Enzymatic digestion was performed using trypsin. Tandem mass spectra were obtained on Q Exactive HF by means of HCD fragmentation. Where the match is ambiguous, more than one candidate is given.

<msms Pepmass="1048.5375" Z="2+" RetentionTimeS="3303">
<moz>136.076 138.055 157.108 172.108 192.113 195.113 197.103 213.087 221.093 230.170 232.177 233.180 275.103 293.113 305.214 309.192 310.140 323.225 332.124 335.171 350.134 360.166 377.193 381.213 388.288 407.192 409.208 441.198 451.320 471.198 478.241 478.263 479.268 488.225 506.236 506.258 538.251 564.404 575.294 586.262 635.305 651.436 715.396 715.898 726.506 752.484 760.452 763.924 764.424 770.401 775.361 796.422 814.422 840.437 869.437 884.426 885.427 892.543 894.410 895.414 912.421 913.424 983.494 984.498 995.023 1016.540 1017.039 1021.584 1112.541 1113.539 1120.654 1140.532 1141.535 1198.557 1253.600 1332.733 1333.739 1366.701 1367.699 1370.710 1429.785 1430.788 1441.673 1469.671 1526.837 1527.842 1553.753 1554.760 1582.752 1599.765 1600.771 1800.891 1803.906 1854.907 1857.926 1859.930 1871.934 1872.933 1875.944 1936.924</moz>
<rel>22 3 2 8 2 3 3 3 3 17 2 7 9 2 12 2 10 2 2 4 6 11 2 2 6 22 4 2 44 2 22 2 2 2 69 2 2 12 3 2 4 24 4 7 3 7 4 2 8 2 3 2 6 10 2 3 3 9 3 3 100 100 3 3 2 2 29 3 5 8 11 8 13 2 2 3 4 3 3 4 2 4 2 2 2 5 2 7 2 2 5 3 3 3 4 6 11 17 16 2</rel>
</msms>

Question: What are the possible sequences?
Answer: [Acetyl]-SYGRPPPDVEGM[Oxidation]TSLK[TMTpro] [0.99]

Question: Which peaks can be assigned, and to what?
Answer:
136.076 → imm. Y
275.103 → b2-H2O
293.113 → b2
305.214 → intact tag
310.140 → internal-PPD
332.124 → b3-H2O
350.134 → b3
377.193 → internal-YGR
407.192 → internal-PPPD
409.208 → internal-PPDV
441.198 → internal-PDVE
451.320 → y1
478.241 → a4
488.225 → b4-H2O
506.236 → b4
506.258 → internal-PPPDV
538.251 → internal-PPDVE
564.404 → y2
586.262 → b5-NH3
635.305 → internal-PPPDVE
651.436 → y3
752.484 → y4
884.426 → a8
885.427 → a8 13C
892.543 → y6-CH4SO
894.410 → b8-H2O
912.421 → b8
913.424 → b8 13C
1016.540 → parent-CH4SO++
1021.584 → y7-CH4SO
1112.541 → a10
1120.654 → y8-CH4SO
1140.532 → b10
1332.733 → y10-CH4SO
1333.739 → y10-CH4SO 13C
1429.785 → y11-CH4SO
1526.837 → y12-CH4SO

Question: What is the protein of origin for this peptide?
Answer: Serine/arginine-rich splicing factor 2 (Srsf2, Q62093), residues 2 to 17.

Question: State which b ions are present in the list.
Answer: b2, b3, b4, b8 and b10.

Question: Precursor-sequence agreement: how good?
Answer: The theoretical value, m/z 1048.5363, yields a relative error of +1.1 ppm.